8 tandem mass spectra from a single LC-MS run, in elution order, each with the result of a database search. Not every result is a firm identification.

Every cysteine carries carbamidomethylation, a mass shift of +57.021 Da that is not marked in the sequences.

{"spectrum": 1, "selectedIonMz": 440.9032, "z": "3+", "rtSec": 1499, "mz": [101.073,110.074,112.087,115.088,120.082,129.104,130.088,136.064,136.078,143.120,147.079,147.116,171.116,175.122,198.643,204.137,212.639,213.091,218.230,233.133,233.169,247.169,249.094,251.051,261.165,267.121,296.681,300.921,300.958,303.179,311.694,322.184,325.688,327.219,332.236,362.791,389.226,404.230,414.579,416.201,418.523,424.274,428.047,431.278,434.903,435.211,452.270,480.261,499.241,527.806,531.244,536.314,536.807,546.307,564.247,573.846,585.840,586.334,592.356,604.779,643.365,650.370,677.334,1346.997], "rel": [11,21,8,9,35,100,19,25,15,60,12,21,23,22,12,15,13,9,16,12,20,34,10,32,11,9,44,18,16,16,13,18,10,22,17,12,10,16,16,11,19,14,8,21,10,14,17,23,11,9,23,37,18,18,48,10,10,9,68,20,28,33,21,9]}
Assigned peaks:
* 101.073 = Imm-Q
* 112.087 = Imm-R-NH3
* 136.078 = Imm-Y
* 175.122 = y1+
* 303.179 = y2+
* 322.184 = y5++
* 431.278 = y3+
* 546.307 = y4+
* 564.247 = b4+
* 643.365 = y5+
* 677.334 = b5+
Suggested sequence: YRDELPDKQR isolated at M+1
Certainty: 90%
Competing matches: none found
Intensity explained: 17%

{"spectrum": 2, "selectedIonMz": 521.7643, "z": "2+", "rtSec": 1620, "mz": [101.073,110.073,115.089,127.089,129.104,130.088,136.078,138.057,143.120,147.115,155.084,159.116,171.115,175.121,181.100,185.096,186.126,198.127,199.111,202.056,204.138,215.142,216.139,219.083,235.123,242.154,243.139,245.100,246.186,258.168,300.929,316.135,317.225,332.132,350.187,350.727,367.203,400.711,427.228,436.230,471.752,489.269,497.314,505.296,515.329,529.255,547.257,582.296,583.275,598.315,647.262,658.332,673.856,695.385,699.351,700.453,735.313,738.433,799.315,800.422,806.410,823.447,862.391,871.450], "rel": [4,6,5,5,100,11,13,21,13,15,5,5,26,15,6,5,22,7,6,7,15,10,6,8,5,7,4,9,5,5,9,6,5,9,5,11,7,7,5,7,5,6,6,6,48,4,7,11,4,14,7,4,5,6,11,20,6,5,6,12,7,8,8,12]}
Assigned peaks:
* 101.073 = Imm-Q
* 129.104 = y1-H2O+
* 130.088 = y1-NH3+
* 136.078 = Imm-Y
* 147.115 = y1+
* 155.084 = b2-CH4SO+
* 186.126 = y2-H2O+
* 204.138 = y2+
* 219.083 = b2+
* 367.203 = y3+
* 529.255 = b5-H2O+
* 547.257 = b5+
* 582.296 = y5+
* 695.385 = y6+
* 806.410 = y7-NH3+
* 823.447 = y7+
Suggested sequence: AM(ox)QISQYGK isolated at M+1
Certainty: 99%
Competing matches: none found
Intensity explained: 36%

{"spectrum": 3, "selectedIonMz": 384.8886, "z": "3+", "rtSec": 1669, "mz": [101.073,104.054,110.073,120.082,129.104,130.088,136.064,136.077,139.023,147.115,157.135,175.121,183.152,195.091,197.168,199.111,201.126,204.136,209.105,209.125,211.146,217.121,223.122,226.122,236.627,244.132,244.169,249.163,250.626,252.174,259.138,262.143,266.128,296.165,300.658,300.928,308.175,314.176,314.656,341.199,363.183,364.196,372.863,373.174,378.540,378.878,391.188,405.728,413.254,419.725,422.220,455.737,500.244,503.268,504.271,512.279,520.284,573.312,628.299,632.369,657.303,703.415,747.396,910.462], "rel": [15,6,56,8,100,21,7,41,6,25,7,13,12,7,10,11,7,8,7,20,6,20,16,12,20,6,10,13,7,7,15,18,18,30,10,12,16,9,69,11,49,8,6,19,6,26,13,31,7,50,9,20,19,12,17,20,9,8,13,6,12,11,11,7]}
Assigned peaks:
* 129.104 = y1-H2O+
* 130.088 = y1-NH3+
* 136.077 = Imm-Y
* 147.115 = y1+
* 244.132 = y2-H2O+
* 262.143 = y2+
* 308.175 = y5-NH3++
* 373.174 = y3-H2O+
* 378.878 = precursor-NH3+++
* 391.188 = y3+
* 455.737 = y7++
* 503.268 = b8++
* 504.271 = y4+
* 512.279 = y8++
* 520.284 = b4+
* 632.369 = y5+
* 747.396 = y6+
* 910.462 = y7+
Suggested sequence: KLYDKIEDK isolated at M+1
Certainty: 99%
Competing matches: none found
Intensity explained: 35%

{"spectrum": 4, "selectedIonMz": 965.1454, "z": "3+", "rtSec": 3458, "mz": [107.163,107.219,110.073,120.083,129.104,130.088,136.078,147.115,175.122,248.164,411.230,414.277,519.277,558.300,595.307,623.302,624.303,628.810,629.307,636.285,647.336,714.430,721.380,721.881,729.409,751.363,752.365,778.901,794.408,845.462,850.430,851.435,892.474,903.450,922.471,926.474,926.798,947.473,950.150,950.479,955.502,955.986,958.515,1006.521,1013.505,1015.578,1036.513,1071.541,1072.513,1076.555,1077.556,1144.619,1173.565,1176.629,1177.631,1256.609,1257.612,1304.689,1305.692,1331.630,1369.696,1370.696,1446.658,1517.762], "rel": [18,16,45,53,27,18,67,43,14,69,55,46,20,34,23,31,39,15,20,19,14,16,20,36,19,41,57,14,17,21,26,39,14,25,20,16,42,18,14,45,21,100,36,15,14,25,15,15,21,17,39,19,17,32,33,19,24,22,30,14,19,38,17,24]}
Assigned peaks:
* 110.073 = Imm-H
* 120.083 = Imm-F
* 136.078 = Imm-Y
* 175.122 = y1+
* 519.277 = y4+
* 628.810 = y10-H2O++
* 629.307 = y10-H2O++ 13C
* 636.285 = b5+
* 647.336 = y5+
* 794.408 = y6+
* 851.435 = b16-H2O++
* 903.450 = b8+
* 1071.541 = b10+
* 1072.513 = y8+
* 1173.565 = y9+
* 1256.609 = y10-H2O+
* 1257.612 = y10-H2O+ 13C
* 1331.630 = y11+
* 1446.658 = y12+
Suggested sequence: YTHYAPVAPAYLVDGTTDYFQACIR isolated at M+1
Certainty: 90%
Competing matches: none found
Intensity explained: 26%

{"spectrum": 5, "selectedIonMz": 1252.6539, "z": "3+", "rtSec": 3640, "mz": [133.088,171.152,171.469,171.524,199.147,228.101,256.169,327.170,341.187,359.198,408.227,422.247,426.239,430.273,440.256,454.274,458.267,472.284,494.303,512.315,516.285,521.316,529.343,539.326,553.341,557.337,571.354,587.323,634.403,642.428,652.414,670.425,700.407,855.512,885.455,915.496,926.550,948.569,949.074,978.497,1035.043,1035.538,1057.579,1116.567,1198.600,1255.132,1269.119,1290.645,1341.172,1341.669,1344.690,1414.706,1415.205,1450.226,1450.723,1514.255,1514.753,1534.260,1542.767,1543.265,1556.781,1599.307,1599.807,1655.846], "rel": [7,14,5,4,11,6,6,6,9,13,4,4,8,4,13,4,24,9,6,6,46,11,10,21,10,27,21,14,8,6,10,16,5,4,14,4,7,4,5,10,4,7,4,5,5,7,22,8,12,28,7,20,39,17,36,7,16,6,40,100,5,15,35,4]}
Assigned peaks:
* 171.152 = a2+
* 199.147 = b2+
* 256.169 = b3+
* 359.198 = int(GSTL)
* 426.239 = b5-H2O+
* 516.285 = y5+
* 529.343 = a6+
* 539.326 = b6-H2O+
* 557.337 = b6+
* 587.323 = y6+
* 642.428 = a7+
* 652.414 = b7-H2O+
* 670.425 = b7+
* 700.407 = y7+
* 855.512 = b9+
* 885.455 = y18++
* 915.496 = y9+
* 926.550 = b10+
* 978.497 = y19++
* 1035.043 = y20++
* 1035.538 = y20++ 13C
* 1057.579 = y11+
* 1116.567 = y21++
* 1255.132 = y23++
* 1290.645 = y24++
* 1341.172 = y25++
* 1341.669 = y25++ 13C
* 1344.690 = y14+
* 1414.706 = y26++
* 1415.205 = y26++ 13C
* 1450.226 = y27++
* 1450.723 = y27++ 13C
* 1514.255 = y28++
* 1514.753 = y28++ 13C
* 1534.260 = y29-NH3++
* 1542.767 = y29++
* 1543.265 = y29++ 13C
* 1556.781 = y16+
* 1599.307 = y30++
* 1599.807 = y30++ 13C
* 1655.846 = y31++
Suggested sequence: VVGSTLIGQAFTANYYLWGRPDTGEAASQLAPNSAK isolated at M+2
Certainty: 99%
Competing matches: none found
Intensity explained: 77%

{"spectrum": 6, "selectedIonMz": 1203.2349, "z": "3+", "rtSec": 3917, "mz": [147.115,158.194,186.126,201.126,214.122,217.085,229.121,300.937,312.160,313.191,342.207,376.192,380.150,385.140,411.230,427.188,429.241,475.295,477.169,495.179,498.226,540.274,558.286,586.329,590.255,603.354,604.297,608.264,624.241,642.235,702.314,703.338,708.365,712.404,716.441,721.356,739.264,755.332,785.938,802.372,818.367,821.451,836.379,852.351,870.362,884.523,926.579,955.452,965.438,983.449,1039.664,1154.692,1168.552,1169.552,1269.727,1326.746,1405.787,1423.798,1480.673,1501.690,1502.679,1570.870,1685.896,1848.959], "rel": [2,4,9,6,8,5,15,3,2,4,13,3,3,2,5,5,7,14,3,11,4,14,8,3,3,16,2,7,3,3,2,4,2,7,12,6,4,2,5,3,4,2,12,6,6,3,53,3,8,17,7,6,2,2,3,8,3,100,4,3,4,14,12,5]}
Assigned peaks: no assignments
Suggested sequence: unknown

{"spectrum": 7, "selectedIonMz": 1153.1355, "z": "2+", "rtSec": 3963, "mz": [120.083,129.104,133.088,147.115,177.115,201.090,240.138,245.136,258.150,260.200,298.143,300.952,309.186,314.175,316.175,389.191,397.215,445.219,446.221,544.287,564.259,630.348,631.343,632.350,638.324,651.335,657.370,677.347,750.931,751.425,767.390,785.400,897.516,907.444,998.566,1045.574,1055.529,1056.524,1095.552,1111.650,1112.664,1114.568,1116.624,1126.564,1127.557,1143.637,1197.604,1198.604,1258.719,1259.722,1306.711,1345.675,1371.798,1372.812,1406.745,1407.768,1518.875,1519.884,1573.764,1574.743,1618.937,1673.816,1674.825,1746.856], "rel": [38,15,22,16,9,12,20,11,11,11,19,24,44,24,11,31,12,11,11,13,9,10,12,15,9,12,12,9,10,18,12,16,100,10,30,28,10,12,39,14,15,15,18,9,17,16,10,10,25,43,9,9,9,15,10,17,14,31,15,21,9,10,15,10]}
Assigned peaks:
* 120.083 = Imm-F
* 129.104 = y1-H2O+
* 147.115 = y1+
* 240.138 = b2-H2O+
* 258.150 = b2+
* 260.200 = y2+
* 298.143 = int(PEA)
* 389.191 = b3+
* 397.215 = int(PEAV)
* 544.287 = int(PEAVF)
* 638.324 = int(PPNLSE)
* 657.370 = int(PEAVFI)
* 750.931 = y13-H2O++
* 751.425 = y13-NH3++
* 767.390 = b7-H2O+
* 785.400 = b7+
* 897.516 = y8+
* 998.566 = y9+
* 1111.650 = y10+
* 1258.719 = y11+
* 1259.722 = y11+ 13C
* 1371.798 = y12+
* 1372.812 = y12+ 13C
* 1406.745 = b12+
* 1518.875 = y13+
* 1519.884 = y13+ 13C
Suggested sequence: EKMPEAVFIFLTPPNLSELK isolated at M+2
Certainty: 99%
Competing matches: none found
Intensity explained: 49%

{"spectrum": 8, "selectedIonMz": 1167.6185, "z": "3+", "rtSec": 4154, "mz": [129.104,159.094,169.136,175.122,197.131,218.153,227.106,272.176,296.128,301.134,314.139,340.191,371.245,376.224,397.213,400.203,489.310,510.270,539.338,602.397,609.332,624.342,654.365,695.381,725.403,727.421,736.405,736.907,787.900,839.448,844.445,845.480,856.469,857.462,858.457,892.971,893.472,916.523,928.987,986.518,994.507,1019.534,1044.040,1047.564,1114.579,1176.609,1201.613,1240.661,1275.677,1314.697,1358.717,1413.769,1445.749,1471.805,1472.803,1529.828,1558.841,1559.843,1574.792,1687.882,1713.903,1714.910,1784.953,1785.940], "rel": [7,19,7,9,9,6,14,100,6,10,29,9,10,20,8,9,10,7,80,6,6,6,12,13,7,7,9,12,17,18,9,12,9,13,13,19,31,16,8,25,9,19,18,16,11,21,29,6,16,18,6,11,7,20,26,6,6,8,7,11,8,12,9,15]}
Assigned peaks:
* 129.104 = y1-H2O+
* 159.094 = Imm-W
* 218.153 = y2+
* 296.128 = int(PES-H2O)
* 314.139 = int(PES)
* 340.191 = int(PLE)
* 376.224 = y4+
* 397.213 = int(PLEG)
* 489.310 = y5+
* 510.270 = b8++
* 602.397 = y6+
* 609.332 = int(PESPVV)
* 624.342 = int(PLEGIN)
* 727.421 = b6+
* 736.405 = y14++
* 736.907 = y14++ 13C
* 839.448 = b7-NH3+
* 844.445 = y16++
* 845.480 = y8+
* 856.469 = b7+
* 857.462 = b15++
* 892.971 = y17++
* 893.472 = y17++ 13C
* 916.523 = y9+
* 1019.534 = b8+
* 1047.564 = y10+
* 1176.609 = y11+
* 1275.677 = y12+
* 1358.717 = b11+
* 1471.805 = y14+
* 1472.803 = y14+ 13C
* 1558.841 = y15+
* 1559.843 = y15+ 13C
* 1687.882 = y16+
* 1713.903 = b15+
* 1714.910 = b15+ 13C
Suggested sequence: WKELGLEYPLEGINAPESPVVEMANELLGTAK isolated at M+3
Certainty: 95%
Competing matches: none found
Intensity explained: 49%

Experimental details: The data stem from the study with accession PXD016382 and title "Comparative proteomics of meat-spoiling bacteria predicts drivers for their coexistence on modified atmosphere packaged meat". Experimental condition: material: bacterial cells; medium: meat simulation medium; time: exponential growth phase. The protease here was trypsin. The instrument in this experiment was Q Exactive HF-X; ions were fragmented by HCD.